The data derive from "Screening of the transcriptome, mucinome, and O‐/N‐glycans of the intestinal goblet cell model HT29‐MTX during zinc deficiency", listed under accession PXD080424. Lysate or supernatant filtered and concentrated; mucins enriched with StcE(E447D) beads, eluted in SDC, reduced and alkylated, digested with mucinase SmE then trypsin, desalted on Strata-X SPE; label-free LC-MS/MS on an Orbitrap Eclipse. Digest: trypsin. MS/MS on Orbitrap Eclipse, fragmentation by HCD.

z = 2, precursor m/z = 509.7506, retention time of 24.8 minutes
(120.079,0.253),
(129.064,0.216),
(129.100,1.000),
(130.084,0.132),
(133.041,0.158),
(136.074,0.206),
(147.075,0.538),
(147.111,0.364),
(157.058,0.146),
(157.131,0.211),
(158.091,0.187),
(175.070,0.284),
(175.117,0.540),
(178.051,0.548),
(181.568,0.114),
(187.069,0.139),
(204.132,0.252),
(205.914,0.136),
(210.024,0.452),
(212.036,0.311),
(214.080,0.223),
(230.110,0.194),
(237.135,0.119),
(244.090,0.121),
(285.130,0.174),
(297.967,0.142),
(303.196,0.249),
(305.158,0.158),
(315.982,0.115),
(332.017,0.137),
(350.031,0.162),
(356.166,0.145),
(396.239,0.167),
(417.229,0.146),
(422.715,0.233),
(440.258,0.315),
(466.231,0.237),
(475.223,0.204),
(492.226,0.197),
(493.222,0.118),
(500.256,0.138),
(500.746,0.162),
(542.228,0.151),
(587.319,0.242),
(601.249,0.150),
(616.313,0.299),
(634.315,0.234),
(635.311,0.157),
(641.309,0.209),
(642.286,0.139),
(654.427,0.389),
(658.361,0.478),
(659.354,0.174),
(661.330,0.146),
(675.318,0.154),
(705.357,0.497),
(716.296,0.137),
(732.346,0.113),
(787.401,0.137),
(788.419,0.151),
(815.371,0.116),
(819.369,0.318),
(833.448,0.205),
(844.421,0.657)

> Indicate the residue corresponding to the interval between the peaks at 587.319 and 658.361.
The match is alanine (A): gap 71.042, residue mass 71.037.

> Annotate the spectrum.
y1	147.111
y2	204.132
y3	303.196
y4	440.258
y5	587.319
y6	658.361
y7	787.401
y8	844.421
y8++	422.715
y9++	466.231
b2	175.070
b7	716.296
b8	815.371
y1-H2O	129.100
y1-NH3	130.084
b2-H2O	157.058
b3-H2O	214.080
a2	147.075
prec-H2O++	500.746
int(AFH)	356.166
imm(F)	120.079

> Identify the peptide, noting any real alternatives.
1. SSGEAFHVGK | 99%

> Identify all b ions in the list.
b2, b7 and b8.

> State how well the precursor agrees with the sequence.
The calculated m/z comes out at 509.7513, for an error of -1.3 ppm.

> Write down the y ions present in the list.
y1, y2, y3, y4, y5, y6, y7, y8 and y9.

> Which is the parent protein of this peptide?
Alpha-2-HS-glycoprotein (AHSG, P12763, Bos taurus), residues 324 to 333.